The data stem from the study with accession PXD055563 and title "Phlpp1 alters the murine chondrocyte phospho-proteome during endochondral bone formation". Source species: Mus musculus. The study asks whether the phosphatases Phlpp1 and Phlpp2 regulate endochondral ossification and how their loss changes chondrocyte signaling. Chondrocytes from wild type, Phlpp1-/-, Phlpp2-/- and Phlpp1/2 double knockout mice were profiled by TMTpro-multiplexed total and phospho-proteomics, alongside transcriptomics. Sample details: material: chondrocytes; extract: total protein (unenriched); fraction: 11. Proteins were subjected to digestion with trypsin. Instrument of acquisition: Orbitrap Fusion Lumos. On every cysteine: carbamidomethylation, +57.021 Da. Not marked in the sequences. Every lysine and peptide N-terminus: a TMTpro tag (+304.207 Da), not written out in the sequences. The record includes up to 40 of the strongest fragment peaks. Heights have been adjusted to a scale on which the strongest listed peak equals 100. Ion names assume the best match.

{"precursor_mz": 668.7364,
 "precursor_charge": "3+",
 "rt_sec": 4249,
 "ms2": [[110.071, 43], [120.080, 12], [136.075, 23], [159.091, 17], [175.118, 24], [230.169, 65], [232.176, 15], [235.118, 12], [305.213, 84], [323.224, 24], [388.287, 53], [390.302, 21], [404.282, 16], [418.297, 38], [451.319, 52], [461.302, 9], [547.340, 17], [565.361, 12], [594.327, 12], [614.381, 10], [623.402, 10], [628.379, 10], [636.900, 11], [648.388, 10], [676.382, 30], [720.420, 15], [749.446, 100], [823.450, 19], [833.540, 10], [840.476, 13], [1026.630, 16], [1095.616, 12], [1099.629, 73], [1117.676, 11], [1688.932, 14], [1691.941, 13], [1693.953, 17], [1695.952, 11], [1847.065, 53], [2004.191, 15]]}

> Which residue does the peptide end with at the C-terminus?
K, lysine.

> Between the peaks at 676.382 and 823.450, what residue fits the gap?
That is a gap of 147.068, so it matches phenylalanine (F) (residue mass 147.068).

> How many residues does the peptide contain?
9 amino acid residues.

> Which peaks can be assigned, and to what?
120.08 [F immonium] | 305.21 [whole tag] | 390.30 [a1] | 418.30 [b1] | 451.32 [y1] | 547.34 [b2] | 565.36 [y2] | 628.38 [b5^2+] | 648.39 [a3] | 676.38 [b3] | 720.42 [b7^2+] | 749.45 [y4] | 823.45 [b4] | 2004.19 [prec]

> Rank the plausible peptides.
IEEFKPSNK
Match confidence: 0.99
Runners-up: none